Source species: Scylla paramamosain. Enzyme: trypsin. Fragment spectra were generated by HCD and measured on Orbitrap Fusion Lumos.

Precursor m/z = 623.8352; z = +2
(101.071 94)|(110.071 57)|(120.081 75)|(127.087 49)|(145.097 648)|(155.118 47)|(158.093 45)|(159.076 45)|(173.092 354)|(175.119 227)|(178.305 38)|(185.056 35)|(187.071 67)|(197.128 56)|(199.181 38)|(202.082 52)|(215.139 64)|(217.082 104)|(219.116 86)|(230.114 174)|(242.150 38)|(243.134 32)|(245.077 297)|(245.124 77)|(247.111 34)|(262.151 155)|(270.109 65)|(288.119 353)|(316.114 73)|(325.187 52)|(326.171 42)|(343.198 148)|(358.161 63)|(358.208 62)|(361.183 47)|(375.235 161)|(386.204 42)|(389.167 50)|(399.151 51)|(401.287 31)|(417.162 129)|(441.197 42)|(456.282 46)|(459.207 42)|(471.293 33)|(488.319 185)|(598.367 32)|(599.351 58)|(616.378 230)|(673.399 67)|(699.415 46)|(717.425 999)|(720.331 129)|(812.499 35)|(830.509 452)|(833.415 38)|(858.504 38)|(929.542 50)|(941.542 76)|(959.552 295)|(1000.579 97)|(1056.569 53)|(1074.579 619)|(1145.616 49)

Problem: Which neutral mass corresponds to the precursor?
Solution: 1245.656 Da = 2 × (m/z − 1.00728).

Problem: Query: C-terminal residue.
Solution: Residue: arginine (R).

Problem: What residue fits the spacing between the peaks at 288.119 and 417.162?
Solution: Peak-to-peak difference 129.043; matches glutamate (E), residue mass 129.043.

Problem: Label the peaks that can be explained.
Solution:
101.071,imm. Q
145.097,a2
158.093,y1-NH3
159.076,int(AD-CO)
173.092,b2
175.119,y1
187.071,int(AD)
197.128,int(IT-H2O)
215.139,int(IT)
217.082,int(DE-CO)
230.114,int(TQ)
242.150,int(QI)
243.134,int(EI)
245.077,int(DE)
245.124,y2-NH3
262.151,y2
270.109,b3-H2O
288.119,b3
316.114,int(ADE)
325.187,int(ITQ-H2O)
343.198,int(ITQ)
358.161,int(DEI)
358.208,y3-NH3
375.235,y3
389.167,a4
399.151,b4-H2O
417.162,b4
456.282,int(ITQI)
459.207,int(DEIT)
471.293,y4-NH3
488.319,y4
598.367,y5-H2O
599.351,y5-NH3
616.378,y5
699.415,y6-H2O
717.425,y6
812.499,y7-H2O
830.509,y7
941.542,y8-H2O
959.552,y8
1056.569,y9-H2O
1074.579,y9
1145.616,y10

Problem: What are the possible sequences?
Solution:
1) TADEITQILSR (0.99)

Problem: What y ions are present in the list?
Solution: y1, y2, y3, y4, y5, y6, y7, y8, y9 and y10.

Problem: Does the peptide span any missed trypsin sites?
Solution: No missed cleavages.

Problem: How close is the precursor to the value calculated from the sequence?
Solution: The calculated m/z equals 623.8355; accordingly, the error equals -0.5 ppm.